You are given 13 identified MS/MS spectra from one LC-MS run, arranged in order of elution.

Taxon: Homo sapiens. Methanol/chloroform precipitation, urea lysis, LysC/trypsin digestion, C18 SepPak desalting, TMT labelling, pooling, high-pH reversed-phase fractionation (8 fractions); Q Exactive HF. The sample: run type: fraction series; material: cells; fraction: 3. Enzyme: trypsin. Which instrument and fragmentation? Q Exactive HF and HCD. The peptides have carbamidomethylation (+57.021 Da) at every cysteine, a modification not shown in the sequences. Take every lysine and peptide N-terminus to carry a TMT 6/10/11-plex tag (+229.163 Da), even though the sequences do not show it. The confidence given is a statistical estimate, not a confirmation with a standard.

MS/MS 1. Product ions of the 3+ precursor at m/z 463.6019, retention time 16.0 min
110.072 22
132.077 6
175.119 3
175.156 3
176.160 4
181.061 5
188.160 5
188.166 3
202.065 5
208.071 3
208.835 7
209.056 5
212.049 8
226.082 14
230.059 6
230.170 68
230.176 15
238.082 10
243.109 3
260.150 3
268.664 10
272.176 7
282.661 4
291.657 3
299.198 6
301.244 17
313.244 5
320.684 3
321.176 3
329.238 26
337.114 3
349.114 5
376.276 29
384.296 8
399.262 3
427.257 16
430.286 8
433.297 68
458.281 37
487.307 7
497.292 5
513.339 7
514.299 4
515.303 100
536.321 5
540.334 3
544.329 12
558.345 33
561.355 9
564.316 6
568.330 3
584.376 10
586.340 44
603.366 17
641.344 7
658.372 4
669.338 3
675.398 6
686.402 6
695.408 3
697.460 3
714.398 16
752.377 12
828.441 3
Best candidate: VEGAQNQGK
Estimated confidence: confident
Ion assignments:
  515.303 b3
  230.170 tag ion
  433.297 y2
  586.340 b4
  458.281 b2
  558.345 a4
  376.276 y1
  329.238 b1
  301.244 a1
  714.398 b5
  544.329 y3-NH3
  561.355 y3
  430.286 a2
  487.307 a3
  686.402 a5
  675.398 y4
  497.292 b3-H2O
  658.372 y4-NH3
  243.109 QN internal
  568.330 b4-H2O
  828.441 b6

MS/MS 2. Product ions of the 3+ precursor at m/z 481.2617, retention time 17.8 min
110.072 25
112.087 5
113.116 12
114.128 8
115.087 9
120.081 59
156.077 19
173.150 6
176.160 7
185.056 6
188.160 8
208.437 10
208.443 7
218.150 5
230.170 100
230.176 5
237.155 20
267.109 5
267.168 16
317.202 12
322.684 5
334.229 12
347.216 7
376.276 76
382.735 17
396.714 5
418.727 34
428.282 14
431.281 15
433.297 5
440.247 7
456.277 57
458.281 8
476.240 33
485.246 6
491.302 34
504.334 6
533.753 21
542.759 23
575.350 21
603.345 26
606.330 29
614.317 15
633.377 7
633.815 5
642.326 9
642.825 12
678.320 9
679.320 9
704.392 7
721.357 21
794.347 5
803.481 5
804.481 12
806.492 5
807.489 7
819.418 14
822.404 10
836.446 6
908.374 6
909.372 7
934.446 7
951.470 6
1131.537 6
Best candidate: SRFTDDDK
Estimated confidence: confident
Ion assignments:
  230.170 tag ion
  376.276 y1
  120.081 imm. F
  456.277 b2-NH3
  418.727 b5++
  491.302 y2
  476.240 b6++
  606.330 y3
  603.345 b3-NH3
  533.753 b7++
  721.357 y4
  237.155 b2++
  819.418 b5-NH3
  317.202 b1
  822.404 y5
  704.392 b4-NH3
  934.446 b6-NH3
  836.446 b5
  951.470 b6
  112.087 imm. R-NH3

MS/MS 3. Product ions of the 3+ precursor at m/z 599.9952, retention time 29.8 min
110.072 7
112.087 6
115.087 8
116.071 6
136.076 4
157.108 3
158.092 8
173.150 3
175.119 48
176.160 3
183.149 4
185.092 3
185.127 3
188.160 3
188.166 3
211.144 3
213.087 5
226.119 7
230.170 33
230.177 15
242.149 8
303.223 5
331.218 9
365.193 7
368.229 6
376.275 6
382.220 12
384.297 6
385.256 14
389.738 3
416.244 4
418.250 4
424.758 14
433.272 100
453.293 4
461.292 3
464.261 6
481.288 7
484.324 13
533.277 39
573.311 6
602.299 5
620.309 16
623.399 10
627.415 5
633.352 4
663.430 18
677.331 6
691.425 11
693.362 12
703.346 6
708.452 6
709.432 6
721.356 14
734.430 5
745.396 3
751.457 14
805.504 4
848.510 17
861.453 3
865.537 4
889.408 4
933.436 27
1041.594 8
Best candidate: TSDSTPDPQRVPLR
Estimated confidence: confident
Ion assignments:
  433.272 y7++
  175.119 y1
  533.277 b3
  230.170 tag ion
  933.436 b7
  848.510 y7-NH3
  620.309 b4
  751.457 y6-NH3
  385.256 y3
  424.758 y7-NH3++
  721.356 b5
  484.324 y4
  382.220 PQR internal
  693.362 a5
  691.425 PQRVPL internal
  623.399 y5-NH3
  331.218 b1
  158.092 y1-NH3
  226.119 PQ internal
  481.288 PQRV internal
  368.229 y3-NH3
  112.087 imm. R-NH3
  703.346 b5-H2O
  303.223 a1
  213.087 PD internal
  602.299 b4-H2O
  418.250 b2
  865.537 y7
  183.149 PL-CO internal
  633.352 y11++
  185.092 PD-CO internal
  157.108 y1-H2O
  211.144 PL internal

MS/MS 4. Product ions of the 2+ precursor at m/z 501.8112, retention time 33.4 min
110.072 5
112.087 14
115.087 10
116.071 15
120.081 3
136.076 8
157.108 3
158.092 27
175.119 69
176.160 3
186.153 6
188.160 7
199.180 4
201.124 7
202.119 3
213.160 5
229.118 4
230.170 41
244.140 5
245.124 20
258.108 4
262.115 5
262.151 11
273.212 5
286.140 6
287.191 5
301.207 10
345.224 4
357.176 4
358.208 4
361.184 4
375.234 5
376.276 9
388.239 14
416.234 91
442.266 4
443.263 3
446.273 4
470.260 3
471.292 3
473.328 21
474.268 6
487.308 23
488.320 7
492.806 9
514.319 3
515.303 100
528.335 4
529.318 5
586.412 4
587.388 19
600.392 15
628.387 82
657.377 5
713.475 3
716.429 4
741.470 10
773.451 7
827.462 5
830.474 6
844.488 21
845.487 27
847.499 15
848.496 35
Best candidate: GEVLISR
Estimated confidence: fairly confident
Ion assignments:
  515.303 b3
  416.234 b2
  628.387 b4
  175.119 y1
  230.170 tag ion
  158.092 y1-NH3
  487.308 a3
  245.124 y2-NH3
  587.388 y5
  600.392 a4
  112.087 imm. R-NH3
  388.239 a2
  262.151 y2
  741.470 b5
  492.806 precursor-H2O++
  201.124 IS internal
  488.320 y4
  213.160 VL internal
  375.234 y3
  287.191 b1
  244.140 y2-H2O
  229.118 EV internal
  358.208 y3-NH3
  716.429 y6
  713.475 a5
  157.108 y1-H2O
  471.292 y4-NH3

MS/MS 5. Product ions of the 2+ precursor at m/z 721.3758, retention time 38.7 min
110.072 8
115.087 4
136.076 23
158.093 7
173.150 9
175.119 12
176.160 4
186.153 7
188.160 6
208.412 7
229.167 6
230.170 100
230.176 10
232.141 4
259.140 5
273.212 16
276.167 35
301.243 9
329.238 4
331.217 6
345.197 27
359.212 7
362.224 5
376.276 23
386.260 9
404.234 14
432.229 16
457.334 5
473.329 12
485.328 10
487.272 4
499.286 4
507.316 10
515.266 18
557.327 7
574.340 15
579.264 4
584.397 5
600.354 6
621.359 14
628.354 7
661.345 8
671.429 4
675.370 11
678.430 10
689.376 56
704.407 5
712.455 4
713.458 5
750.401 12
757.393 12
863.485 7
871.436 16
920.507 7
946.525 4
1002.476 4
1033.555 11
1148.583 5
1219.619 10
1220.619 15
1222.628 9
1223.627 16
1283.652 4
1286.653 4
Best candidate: DSM(ox)IENMK
Estimated confidence: confident
Ion assignments:
  230.170 tag ion
  689.376 precursor-CH4SO++
  345.197 b1
  376.276 y1
  515.266 b3-CH4SO
  871.436 b6-CH4SO
  432.229 b2
  404.234 a2
  621.359 y3
  757.393 b5-CH4SO
  750.401 y4
  1033.555 y7-CH4SO
  507.316 y2
  628.354 b4-CH4SO
  863.485 y5
  1002.476 b7-CH4SO
  946.525 y6-CH4SO
  579.264 b3

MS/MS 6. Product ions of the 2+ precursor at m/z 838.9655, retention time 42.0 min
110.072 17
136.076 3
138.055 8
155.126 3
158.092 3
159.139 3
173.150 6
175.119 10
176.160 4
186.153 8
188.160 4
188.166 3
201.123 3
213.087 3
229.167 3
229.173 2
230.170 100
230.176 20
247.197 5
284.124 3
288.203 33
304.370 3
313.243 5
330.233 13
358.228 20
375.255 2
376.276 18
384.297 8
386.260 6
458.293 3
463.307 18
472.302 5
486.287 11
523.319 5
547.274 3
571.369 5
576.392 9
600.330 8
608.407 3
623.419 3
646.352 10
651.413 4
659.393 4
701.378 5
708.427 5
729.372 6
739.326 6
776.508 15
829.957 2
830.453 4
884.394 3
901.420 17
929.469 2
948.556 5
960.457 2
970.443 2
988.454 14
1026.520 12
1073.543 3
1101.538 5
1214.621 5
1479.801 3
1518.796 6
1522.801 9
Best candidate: QQNEGDSIISK
Estimated confidence: confident
Ion assignments:
  230.170 tag ion
  358.228 b1
  463.307 y2
  376.276 y1
  901.420 b6
  776.508 y5
  988.454 b7
  330.233 a1
  486.287 b2
  576.392 y3
  600.330 b3
  729.372 b4
  701.378 a4
  948.556 y7
  1101.538 b8
  1214.621 b9
  830.453 precursor-NH3++
  458.293 a2
  884.394 b6-NH3
  1073.543 a8
  970.443 b7-H2O
  829.957 precursor-H2O++
  960.457 a7

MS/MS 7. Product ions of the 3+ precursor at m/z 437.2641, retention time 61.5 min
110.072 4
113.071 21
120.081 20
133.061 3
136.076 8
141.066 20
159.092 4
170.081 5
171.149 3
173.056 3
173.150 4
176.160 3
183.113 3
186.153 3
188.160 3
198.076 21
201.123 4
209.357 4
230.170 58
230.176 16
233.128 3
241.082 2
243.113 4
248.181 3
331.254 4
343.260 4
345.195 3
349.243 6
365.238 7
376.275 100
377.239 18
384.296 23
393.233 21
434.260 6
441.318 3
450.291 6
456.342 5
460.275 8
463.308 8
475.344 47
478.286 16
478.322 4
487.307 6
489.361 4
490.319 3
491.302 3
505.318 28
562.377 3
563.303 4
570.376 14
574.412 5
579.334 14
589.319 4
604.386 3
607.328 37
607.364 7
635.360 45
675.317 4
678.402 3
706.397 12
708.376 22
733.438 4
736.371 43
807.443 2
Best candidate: FTEEVVK
Estimated confidence: confident
Ion assignments:
  376.275 y1
  230.170 tag ion
  475.344 y2
  736.371 b4
  607.328 b3
  708.376 a4
  120.081 imm. F
  377.239 b1
  478.286 b2
  579.334 a3
  460.275 b2-H2O
  450.291 a2
  349.243 a1
  574.412 y3
  589.319 b3-H2O

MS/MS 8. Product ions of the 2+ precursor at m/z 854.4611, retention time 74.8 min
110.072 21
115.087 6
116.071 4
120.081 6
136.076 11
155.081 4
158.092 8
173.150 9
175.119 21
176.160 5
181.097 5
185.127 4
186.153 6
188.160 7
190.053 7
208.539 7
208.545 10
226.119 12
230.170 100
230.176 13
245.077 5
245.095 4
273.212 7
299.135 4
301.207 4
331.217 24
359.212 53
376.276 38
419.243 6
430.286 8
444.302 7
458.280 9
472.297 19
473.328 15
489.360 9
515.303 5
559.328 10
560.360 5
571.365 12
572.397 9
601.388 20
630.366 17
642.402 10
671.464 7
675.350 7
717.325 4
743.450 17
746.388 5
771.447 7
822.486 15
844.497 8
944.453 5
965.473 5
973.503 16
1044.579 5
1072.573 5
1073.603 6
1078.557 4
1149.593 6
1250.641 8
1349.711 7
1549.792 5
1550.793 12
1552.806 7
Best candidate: EVTALTSQTEMLR
Estimated confidence: confident
Ion assignments:
  230.170 tag ion
  359.212 b1
  331.217 a1
  175.119 y1
  743.450 b5
  630.366 b4
  559.328 b3
  458.280 b2
  430.286 a2
  1250.641 y11
  158.092 y1-NH3
  844.497 b6
  1349.711 y12
  419.243 y3
  1149.593 y10
  965.473 y8
  1078.557 y9

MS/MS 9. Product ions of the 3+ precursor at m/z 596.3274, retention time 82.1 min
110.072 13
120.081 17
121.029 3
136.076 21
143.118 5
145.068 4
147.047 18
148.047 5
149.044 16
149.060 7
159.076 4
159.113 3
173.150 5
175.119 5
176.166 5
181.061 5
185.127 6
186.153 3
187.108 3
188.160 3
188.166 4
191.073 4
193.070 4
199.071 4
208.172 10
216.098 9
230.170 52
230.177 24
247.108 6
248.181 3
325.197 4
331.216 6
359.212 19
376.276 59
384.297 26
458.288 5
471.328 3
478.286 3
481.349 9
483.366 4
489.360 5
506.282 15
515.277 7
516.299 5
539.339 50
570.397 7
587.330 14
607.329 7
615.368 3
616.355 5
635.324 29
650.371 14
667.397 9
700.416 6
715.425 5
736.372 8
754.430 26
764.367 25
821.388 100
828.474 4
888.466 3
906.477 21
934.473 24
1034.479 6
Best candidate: EFEEGLVSQYK
Estimated confidence: confident
Ion assignments:
  821.388 b5
  376.276 y1
  230.170 tag ion
  539.339 y2
  635.324 b3
  754.430 y4
  764.367 b4
  934.473 b6
  136.076 imm. Y
  906.477 a6
  359.212 b1
  120.081 imm. F
  506.282 b2
  650.371 y3-NH3
  667.397 y3
  216.098 SQ internal
  736.372 a4
  607.329 a3
  331.216 a1
  187.108 VS internal
  478.286 a2
  159.113 VS-CO internal

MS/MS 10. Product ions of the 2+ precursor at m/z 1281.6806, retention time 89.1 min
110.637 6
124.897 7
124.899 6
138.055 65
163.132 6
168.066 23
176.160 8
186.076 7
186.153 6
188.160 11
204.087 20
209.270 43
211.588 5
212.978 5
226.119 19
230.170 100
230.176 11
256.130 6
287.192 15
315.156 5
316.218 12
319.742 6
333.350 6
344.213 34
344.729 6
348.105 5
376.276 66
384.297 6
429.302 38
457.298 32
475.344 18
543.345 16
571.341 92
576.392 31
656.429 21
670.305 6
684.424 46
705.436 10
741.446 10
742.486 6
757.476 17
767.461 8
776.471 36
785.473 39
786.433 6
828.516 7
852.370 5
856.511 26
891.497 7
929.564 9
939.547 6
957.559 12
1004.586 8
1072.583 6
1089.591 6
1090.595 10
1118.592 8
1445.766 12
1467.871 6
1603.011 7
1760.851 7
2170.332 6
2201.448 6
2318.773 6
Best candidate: GGINLTATCPQSELDAETVK
Estimated confidence: confident
Ion assignments:
  230.170 tag ion
  571.341 b4
  376.276 y1
  684.424 b5
  785.473 b6
  429.302 a3
  776.471 y5
  344.213 b2
  457.298 b3
  576.392 y3
  856.511 b7
  656.429 a5
  226.119 PQ internal
  475.344 y2
  757.476 a6
  543.345 a4
  287.192 b1
  1445.766 y11
  316.218 a2
  957.559 b8
  705.436 y4
  929.564 a8
  767.461 b6-H2O
  1004.586 y7
  891.497 y6
  1760.851 y14-NH3
  828.516 a7
  939.547 b8-H2O
  670.305 PQSELD internal

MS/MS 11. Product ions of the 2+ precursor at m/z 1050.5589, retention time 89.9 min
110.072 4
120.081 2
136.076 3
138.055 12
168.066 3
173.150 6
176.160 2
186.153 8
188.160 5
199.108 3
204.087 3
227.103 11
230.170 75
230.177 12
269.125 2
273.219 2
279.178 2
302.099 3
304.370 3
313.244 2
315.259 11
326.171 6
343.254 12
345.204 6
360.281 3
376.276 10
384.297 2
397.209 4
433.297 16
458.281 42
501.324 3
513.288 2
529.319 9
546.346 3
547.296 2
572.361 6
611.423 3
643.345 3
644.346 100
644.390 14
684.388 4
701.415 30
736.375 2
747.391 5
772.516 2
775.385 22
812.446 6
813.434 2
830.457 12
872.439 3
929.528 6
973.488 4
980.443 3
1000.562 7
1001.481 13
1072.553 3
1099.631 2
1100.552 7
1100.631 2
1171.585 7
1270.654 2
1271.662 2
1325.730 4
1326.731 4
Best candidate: LDADMPEVAVEGPNGK
Estimated confidence: confident
Ion assignments:
  644.346 b4
  230.170 tag ion
  458.281 b2
  701.415 y5
  775.385 b5
  433.297 y2
  644.390 y4
  1001.481 b7
  343.254 b1
  830.457 y6
  315.259 a1
  227.103 PE internal
  376.276 y1
  529.319 b3
  1000.562 y8
  1171.585 b9
  1100.552 b8
  929.528 y7
  812.446 y6-H2O
  326.171 PEV internal
  747.391 a5
  973.488 a7
  1326.731 y11 isotope
  397.209 PEVA internal
  684.388 y5-NH3
  1325.730 y11
  501.324 a3
  199.108 PE-CO internal
  302.099 DAD internal
  872.439 b6
  1072.553 a8
  813.434 y6-NH3
  1100.631 y9 isotope
  1099.631 y9
  269.125 GPN internal
  1271.662 b10 isotope
  1270.654 b10

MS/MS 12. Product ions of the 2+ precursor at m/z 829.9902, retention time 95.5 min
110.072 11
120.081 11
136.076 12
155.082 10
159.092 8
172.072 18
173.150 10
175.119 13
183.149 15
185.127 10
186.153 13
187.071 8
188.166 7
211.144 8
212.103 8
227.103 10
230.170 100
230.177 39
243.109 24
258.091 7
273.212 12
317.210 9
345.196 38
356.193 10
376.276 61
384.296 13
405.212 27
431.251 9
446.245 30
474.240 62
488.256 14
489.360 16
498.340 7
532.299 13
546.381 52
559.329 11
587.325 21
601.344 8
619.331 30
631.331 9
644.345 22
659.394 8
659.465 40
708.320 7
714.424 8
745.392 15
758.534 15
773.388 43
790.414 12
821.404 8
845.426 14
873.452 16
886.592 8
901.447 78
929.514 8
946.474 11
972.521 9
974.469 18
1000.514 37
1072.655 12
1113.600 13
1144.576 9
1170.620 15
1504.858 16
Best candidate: DELGEQVLGLK
Estimated confidence: confident
Ion assignments:
  230.170 tag ion
  901.447 b6
  474.240 b2
  376.276 y1
  546.381 y3
  773.388 b5
  659.465 y4
  345.196 b1
  1000.514 b7
  446.245 a2
  644.345 b4
  587.325 b3
  873.452 a6
  489.360 y2
  758.534 y5
  1170.620 b9
  745.392 a5
  1113.600 b8
  1072.655 y8
  559.329 a3
  972.521 a7
  886.592 y6
  187.071 GE internal

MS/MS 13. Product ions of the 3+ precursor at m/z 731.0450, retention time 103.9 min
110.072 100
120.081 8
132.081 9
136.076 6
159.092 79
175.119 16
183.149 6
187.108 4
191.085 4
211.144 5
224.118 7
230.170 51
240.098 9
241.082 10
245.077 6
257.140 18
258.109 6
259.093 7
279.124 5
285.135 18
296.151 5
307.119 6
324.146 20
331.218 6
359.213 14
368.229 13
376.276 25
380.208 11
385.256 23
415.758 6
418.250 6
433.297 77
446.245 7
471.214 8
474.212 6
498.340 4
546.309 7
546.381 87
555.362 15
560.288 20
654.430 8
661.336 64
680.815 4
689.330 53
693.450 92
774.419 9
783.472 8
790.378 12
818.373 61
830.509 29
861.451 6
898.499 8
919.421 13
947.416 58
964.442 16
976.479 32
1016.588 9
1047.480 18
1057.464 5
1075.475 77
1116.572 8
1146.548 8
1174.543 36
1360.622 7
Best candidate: STQDLSDVSMDEVGIPLR
Estimated confidence: confident
Ion assignments:
  661.336 b4
  230.170 tag ion
  976.479 b7
  385.256 y3
  175.119 y1
  555.362 y5
  368.229 y3-NH3
  774.419 b5
  654.430 y6
  1116.572 y10
  898.499 y8
  783.472 y7
  546.309 b3
  861.451 b6
  418.250 b2
  498.340 y4
Probable second peptide in the scan: ESNEEEQVWHFLGK (3+), giving y1 376.276, y2 433.297, b2 446.245, y3 546.381, b3 560.288, b4 689.330, y4 693.450, b5 818.373, y5 830.509, b6 947.416, y6 1016.588, b7 1075.475, b8 1174.543, b9 1360.622